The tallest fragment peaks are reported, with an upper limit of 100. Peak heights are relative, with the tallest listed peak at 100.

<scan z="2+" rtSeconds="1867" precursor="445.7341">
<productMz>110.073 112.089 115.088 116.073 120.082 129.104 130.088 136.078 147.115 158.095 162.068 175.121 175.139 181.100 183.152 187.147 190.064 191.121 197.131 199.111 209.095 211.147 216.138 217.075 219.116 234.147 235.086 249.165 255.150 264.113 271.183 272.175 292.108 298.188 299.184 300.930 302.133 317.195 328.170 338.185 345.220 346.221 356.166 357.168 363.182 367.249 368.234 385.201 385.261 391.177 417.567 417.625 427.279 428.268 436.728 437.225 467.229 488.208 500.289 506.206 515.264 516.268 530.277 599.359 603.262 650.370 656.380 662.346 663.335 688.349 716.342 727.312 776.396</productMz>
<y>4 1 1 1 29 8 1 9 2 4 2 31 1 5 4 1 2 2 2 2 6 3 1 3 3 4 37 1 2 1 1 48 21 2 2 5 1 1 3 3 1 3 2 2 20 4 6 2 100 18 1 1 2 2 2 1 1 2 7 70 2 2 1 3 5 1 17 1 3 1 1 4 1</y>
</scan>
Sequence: HN(-nh3)GVDPIR, medium, 75%
Measured neutral mass: 889.454 Da
Peak labels: immonium H = 110.07 | immonium R-NH3 = 112.09 | y1-NH3 = 158.10 | y1 = 175.12 | int PI-CO = 183.15 | int PI = 211.15 | b2-H2O = 217.08 | b2 = 235.09 | a3 = 264.11 | y2-NH3 = 271.18 | b3 = 292.11 | b6^2 = 302.13 | a4 = 363.18 | y3-H2O = 367.25 | y3-NH3 = 368.23 | y3 = 385.26 | b4 = 391.18 | p-H2O^2 = 436.73 | p-NH3^2 = 437.23 | y4 = 500.29 | b5 = 506.21 | y5 = 599.36 | b6 = 603.26 | y6 = 656.38 | a7 = 688.35 | b7 = 716.34

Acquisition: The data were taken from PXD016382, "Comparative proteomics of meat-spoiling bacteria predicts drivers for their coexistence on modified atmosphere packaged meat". Sample conditions: material: bacterial cells; medium: meat simulation medium; time: exponential growth phase. The protease here was trypsin. Spectra were acquired by HCD fragmentation; the instrument was Q Exactive HF-X.